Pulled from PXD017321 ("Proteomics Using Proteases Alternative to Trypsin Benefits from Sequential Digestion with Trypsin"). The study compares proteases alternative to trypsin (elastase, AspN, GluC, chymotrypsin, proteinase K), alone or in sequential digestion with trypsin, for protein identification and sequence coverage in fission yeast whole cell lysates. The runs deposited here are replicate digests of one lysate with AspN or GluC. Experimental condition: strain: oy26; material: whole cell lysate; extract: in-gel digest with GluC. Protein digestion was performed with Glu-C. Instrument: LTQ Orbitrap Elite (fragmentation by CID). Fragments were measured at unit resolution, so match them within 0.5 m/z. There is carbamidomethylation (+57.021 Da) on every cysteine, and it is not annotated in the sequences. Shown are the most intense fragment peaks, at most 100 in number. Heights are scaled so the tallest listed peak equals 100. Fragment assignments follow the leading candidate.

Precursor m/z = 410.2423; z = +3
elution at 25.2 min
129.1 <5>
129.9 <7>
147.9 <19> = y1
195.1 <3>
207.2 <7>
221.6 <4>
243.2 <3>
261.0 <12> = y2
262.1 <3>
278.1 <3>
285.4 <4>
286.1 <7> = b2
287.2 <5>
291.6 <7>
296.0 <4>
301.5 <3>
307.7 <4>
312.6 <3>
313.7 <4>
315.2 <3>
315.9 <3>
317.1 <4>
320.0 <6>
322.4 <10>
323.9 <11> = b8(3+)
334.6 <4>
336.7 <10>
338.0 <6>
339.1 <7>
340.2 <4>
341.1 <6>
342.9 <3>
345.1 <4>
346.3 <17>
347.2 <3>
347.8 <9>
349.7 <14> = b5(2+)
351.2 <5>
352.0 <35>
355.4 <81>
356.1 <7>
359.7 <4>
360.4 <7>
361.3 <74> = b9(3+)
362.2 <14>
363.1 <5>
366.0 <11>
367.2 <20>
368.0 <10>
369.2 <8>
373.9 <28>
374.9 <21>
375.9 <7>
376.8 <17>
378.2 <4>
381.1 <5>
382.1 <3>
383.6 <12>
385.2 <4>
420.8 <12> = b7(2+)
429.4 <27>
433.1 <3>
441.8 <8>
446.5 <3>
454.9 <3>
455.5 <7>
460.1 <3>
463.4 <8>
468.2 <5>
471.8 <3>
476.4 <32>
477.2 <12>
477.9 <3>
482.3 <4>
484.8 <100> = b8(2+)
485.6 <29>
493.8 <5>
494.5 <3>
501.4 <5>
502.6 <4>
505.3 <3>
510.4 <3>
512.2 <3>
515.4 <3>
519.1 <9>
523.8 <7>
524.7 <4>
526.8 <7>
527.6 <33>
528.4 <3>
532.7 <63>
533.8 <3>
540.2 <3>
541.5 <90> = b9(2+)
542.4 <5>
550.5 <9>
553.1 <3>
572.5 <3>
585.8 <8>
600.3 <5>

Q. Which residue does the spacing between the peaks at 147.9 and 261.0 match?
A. The two peaks differ by 113.1; this matches leucine or isoleucine (L/I), residue mass 113.1.

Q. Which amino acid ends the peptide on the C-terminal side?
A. E = glutamate.

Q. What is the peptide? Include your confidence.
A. RERQKAAKLE
Estimated probability: 99%

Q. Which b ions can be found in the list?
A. b2, b5, b7, b8 and b9.

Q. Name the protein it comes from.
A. Valine--tRNA ligase (vas2, O75005), residues 32 to 41.

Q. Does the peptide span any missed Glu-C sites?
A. The count is 1, after E2.

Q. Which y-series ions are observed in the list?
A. y1 and y2.